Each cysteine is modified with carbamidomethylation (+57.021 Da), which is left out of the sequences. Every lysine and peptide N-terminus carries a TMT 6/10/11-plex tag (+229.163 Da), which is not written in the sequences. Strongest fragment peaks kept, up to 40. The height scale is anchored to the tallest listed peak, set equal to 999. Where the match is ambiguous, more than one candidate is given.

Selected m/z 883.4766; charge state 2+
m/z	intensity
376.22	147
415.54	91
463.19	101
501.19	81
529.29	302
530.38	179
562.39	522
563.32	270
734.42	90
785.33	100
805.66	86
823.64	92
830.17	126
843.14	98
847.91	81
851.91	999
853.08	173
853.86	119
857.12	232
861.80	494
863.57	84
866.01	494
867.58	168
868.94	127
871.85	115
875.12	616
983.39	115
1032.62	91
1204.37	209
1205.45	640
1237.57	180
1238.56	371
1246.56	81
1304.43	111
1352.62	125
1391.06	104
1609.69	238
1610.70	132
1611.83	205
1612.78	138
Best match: GQNPSATFGDVSK
Chance of being right: 99%
Elemental formula: C71[13C]8H126N18[15N]2O25
Bond coverage: 5 of 12
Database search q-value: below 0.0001
From protein: TOX high mobility group box family member 2 (Tox2, A2A472)
Species: Mus musculus
Precursor neutral mass: 1764.939 Da
Stretches of unproven order: G1-N3, P4-F8, G9-D10
Fragment ions:
562.39 → y3+
529.29 → b3+
1237.57 → y10+
376.22 → y1+
463.19 → y2+
1032.62 → b8+
734.42 → y5+
501.19 → a3+

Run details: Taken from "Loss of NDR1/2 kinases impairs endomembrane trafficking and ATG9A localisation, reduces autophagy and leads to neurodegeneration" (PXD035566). Sample origin: Mus musculus. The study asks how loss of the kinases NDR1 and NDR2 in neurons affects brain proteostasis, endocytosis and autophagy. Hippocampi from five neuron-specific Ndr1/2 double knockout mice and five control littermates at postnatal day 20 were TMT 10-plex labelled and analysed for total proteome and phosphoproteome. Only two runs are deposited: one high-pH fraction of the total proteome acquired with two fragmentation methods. Sample details: strain: C57BL/6J background; material: hippocampus; time: postnatal day 20; extract: total proteome (phospho-enrichment flow-through), high-pH reversed-phase fraction; tmt mix: 5 control and 5 Ndr1/2 double knockout hippocampi; fraction: high-pH fraction 4. Cleaved with trypsin. The fragmentation method was CID, and the measurements were made on Orbitrap Eclipse. Fragment masses are of low resolution, good to about 0.5 m/z.